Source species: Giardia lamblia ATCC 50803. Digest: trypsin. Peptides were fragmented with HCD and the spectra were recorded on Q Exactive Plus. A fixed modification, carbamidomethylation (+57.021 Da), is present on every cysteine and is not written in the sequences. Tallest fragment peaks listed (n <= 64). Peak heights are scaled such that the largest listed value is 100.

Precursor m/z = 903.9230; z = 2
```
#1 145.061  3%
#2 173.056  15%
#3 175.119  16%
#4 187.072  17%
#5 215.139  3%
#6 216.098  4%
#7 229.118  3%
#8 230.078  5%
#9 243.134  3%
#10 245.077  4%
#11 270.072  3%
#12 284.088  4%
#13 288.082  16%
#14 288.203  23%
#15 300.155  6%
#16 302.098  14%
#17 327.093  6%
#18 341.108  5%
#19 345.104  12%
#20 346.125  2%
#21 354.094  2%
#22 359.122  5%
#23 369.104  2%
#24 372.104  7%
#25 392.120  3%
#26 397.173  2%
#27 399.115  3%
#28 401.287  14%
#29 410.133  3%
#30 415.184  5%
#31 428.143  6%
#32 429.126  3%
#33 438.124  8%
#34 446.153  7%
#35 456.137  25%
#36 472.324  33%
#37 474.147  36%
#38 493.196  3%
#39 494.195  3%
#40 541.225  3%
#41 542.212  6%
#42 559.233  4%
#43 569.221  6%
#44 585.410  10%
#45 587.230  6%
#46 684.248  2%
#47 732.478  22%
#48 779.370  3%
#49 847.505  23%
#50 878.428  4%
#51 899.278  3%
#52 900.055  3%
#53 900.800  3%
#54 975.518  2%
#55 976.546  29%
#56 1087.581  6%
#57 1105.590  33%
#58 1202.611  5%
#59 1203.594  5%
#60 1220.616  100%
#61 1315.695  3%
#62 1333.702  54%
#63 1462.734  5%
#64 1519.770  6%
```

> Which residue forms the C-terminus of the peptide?
R = arginine.

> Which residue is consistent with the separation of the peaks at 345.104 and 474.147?
The gap is 129.043, which matches glutamate (E), residue mass 129.043.

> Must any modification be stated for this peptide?
No.

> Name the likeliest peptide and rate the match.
{"DGDGEIDEEDFIAILR": "99%"}

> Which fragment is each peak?
| m/z | ion |
|---|---|
| 1220.616 | y10 |
| 1333.702 | y11 |
| 474.147 | b5 |
| 1105.590 | y9 |
| 472.324 | y4 |
| 976.546 | y8 |
| 456.137 | b5-H2O |
| 288.203 | y2 |
| 847.505 | y7 |
| 732.478 | y6 |
| 187.072 | int GE |
| 175.119 | y1 |
| 288.082 | b3 |
| 173.056 | b2 |
| 401.287 | y3 |
| 302.098 | int DGE |
| 345.104 | b4 |
| 585.410 | y5 |
| 446.153 | a5 |
| 569.221 | b6-H2O |
| 587.230 | b6 |
| 300.155 | int GEI |
| 1519.770 | y13 |
| 1087.581 | y9-H2O |
| 327.093 | b4-H2O |
| 1203.594 | y10-NH3 |
| 415.184 | int DGEI |
| 1462.734 | y12 |
| 1202.611 | y10-H2O |
| 359.122 | int GDGE |
| 230.078 | int GDG |
| 559.233 | a6 |
| 284.088 | int DGE-H2O |
| 245.077 | int DE |
| 145.061 | a2 |
| 270.072 | b3-H2O |
| 243.134 | int EI |
| 1315.695 | y11-H2O |
| 215.139 | int EI-CO |
| 229.118 | int ID |
| 684.248 | b7-H2O |

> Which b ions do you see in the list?
b2, b3, b4, b5 and b6.

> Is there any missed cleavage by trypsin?
No, none.